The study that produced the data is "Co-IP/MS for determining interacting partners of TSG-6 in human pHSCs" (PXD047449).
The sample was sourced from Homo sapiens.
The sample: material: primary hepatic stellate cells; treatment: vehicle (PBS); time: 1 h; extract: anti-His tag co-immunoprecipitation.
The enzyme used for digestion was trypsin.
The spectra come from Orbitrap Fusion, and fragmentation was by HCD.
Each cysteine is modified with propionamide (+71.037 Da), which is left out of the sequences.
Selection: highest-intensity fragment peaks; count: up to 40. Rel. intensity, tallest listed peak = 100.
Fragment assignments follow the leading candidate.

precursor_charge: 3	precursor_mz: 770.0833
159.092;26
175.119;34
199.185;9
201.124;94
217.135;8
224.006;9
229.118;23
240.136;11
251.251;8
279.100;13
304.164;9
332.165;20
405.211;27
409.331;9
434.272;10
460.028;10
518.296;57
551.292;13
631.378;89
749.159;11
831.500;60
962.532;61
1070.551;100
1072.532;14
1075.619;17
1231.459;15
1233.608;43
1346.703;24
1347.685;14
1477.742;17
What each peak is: 1070.551: b10, 201.124: a2, 631.378: y5, 962.532: y7, 831.500: y6, 518.296: y4, 1233.608: b11, 175.119: y1, 405.211: y3, 1346.703: b12, 229.118: b2, 332.165: int MK[Lactyl], 1075.619: y8, 1477.742: b13, 279.100: int DY, 304.164: y2
Peptide call: LDLAGRDLTDYLMK[Lactyl]ILTER
P(correct): 75%
Next best: other - 25%
Measured neutral mass: 2307.228 Da